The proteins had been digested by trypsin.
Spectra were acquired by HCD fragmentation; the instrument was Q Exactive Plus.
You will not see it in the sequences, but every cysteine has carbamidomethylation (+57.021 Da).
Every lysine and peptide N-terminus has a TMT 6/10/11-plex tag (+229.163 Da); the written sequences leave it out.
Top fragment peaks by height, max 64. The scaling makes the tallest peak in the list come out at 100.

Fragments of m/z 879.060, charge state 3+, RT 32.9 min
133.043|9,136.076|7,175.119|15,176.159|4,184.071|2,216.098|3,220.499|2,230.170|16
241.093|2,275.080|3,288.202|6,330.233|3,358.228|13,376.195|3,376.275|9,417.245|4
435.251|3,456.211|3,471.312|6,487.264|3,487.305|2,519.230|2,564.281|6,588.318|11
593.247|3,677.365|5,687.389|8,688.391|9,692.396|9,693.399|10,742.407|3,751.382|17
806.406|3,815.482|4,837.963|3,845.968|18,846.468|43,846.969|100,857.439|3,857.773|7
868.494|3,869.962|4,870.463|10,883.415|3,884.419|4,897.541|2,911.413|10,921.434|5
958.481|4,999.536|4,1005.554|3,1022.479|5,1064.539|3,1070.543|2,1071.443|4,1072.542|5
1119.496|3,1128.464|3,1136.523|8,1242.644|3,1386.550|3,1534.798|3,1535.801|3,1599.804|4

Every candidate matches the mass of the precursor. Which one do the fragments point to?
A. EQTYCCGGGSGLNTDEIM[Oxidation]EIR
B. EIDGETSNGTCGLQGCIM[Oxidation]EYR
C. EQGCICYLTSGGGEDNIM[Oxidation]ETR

A, EQTYCCGGGSGLNTDEIM[Oxidation]EIR. A count of matched b and y ions gives 15 for A, 1 for B and 2 for C.

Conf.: very strong, 98%
Marked peaks:
175.119 → y1
288.202 → y2
417.245 → y3
564.281 → y4
677.365 → y5
806.406 → y6
921.434 → y7
1022.479 → y8
1136.523 → y9
588.318 → b3
751.382 → b4
911.413 → b5
1071.443 → b6
1128.464 → b7
1386.550 → b11
742.407 → y6-CH4SO
857.439 → y7-CH4SO
958.481 → y8-CH4SO
1119.496 → y9-NH3
883.415 → a5
275.080 → int CGG
133.043 → imm(C(cam))
136.076 → imm(Y)
230.170 → cleaved tag